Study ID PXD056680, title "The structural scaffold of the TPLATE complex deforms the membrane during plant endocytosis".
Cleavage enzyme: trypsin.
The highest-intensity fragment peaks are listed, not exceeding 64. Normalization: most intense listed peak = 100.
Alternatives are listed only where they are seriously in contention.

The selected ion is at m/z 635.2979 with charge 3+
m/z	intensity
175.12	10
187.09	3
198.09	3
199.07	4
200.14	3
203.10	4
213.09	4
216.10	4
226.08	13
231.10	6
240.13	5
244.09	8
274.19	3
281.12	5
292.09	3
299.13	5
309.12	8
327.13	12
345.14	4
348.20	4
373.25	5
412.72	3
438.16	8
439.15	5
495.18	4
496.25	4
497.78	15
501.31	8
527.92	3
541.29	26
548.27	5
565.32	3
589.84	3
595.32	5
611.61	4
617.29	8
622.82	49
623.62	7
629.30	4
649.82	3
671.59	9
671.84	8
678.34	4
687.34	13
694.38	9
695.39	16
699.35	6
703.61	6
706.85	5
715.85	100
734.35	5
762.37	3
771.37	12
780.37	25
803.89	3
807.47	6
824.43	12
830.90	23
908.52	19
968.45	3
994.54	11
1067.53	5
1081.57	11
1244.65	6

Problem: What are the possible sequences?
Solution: ENTEGEYSGLEH[+57.0215]QVVR
Assignment confidence: 0.90

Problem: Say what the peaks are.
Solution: y1 175.12, TE-CO internal 203.10, TE-H2O internal 213.09, a2 216.10, b2-H2O 226.08, TE internal 231.10, b2 244.09, y2 274.19, b3-H2O 327.13, b3 345.14, y5^2 348.20, y3 373.25, y6^2 412.72, y8^2 497.78, y4 501.31, y9^2 541.29, y10^2 622.82, precursor-H2O^3 629.30, y11-H2O^2 678.34, y11^2 687.34, y5 695.39, y12-H2O^2 706.85, y12^2 715.85, y13-H2O^2 771.37, y13^2 780.37, y6 824.43, y14^2 830.90, y8 994.54, y9 1081.57, y10 1244.65

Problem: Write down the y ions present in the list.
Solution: y1, y2, y3, y4, y5, y6, y8, y9, y10, y11, y12, y13 and y14.

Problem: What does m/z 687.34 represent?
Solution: The peak at m/z 687.34 is assigned to y11^2, which represents the last 11 residues (EYSGLEHQVVR), charge 2+.

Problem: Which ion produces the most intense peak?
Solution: Ion: y12^2. m/z: 715.85. Corresponds to the last 12 residues (GEYSGLEHQVVR), charge 2+.